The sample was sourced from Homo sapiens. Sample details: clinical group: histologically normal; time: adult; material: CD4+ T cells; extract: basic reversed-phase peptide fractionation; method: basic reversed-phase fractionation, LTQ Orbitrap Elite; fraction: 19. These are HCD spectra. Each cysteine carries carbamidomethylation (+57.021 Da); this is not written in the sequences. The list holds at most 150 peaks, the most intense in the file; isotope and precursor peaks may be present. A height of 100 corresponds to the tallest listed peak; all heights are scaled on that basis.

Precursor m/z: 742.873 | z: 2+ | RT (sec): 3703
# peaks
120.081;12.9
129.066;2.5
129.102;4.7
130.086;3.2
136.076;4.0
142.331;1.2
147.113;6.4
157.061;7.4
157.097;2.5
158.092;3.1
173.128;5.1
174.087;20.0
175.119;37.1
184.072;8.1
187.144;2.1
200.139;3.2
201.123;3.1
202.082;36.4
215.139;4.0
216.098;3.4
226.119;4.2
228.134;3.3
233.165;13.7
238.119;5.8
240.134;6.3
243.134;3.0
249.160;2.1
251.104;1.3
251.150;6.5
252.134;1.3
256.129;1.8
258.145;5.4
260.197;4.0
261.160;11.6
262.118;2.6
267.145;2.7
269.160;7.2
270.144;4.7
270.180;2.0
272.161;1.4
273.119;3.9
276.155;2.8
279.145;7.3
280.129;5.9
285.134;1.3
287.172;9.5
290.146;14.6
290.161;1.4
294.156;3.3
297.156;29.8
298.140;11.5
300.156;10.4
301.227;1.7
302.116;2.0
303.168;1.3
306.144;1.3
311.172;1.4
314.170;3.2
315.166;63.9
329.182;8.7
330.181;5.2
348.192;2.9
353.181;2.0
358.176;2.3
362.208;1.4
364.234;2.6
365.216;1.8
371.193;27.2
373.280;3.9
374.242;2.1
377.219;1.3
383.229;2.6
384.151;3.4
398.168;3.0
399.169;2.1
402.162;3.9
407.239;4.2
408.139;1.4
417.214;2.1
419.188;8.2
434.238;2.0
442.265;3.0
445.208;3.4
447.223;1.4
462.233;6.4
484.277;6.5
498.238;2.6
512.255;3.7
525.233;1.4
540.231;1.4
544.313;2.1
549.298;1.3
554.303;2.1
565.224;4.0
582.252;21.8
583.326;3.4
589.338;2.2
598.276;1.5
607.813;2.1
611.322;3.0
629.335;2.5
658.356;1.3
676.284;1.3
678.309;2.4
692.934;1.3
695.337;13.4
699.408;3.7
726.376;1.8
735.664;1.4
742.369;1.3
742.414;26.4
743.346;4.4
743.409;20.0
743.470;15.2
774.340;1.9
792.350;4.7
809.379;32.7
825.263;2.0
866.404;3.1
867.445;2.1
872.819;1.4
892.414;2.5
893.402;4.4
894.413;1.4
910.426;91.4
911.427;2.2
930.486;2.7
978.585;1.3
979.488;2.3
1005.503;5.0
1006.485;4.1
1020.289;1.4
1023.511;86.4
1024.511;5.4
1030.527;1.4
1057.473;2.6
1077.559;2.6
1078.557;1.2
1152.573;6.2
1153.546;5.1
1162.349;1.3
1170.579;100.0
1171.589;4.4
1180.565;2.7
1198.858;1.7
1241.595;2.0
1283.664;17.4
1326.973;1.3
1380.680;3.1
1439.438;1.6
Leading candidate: NSLFLTNLYEDR, 0.99
Monoisotopic mass: 1483.7307 Da
From protein: Septin-1 (SEPTIN1, Q8WYJ6)
Peak labels: 120.08 (imm F); 136.08 (imm Y); 158.09 (y1-NH3+); 173.13 (int(SL-CO)); 174.09 (a2+); 175.12 (y1+); 184.07 (b2-H2O+); 187.14 (int(LT-CO)); 200.14 (int(NL-CO)); 201.12 (int(SL)); 202.08 (b2+); 215.14 (int(LT)); 216.10 (int(TN)); 228.13 (int(NL)); 233.17 (int(LF-CO)); 261.16 (int(LF)); 273.12 (y2-NH3+); 287.17 (a3+); 290.15 (y2+); 297.16 (b3-H2O+); 298.14 (b3-NH3+); 311.17 (int(LTN-H2O)); 315.17 (b3+); 329.18 (int(LTN)); 330.18 (int(SLF-H2O)); 348.19 (int(SLF)); 362.21 (int(FLT)); 374.24 (int(LFL)); 402.16 (y3-NH3+); 408.14 (int(YED)); 419.19 (y3+); 434.24 (a4+); 442.27 (int(LTNL)); 445.21 (b4-NH3+); 462.23 (b4+); 512.26 (y8++); 565.22 (y4-NH3+); 582.25 (y4+); 658.36 (b6-H2O+); 678.31 (y5-NH3+); 695.34 (y5+); 792.35 (y6-NH3+); 809.38 (y6+); 892.41 (y7-H2O+); 893.40 (y7-NH3+); 894.41 (y7-NH3+ 13C); 910.43 (y7+); 911.43 (y7+ 13C); 1005.50 (y8-H2O+); 1006.49 (y8-NH3+); 1023.51 (y8+); 1024.51 (y8+ 13C); 1152.57 (y9-H2O+); 1153.55 (y9-NH3+); 1170.58 (y9+); 1171.59 (y9+ 13C); 1283.66 (y10+)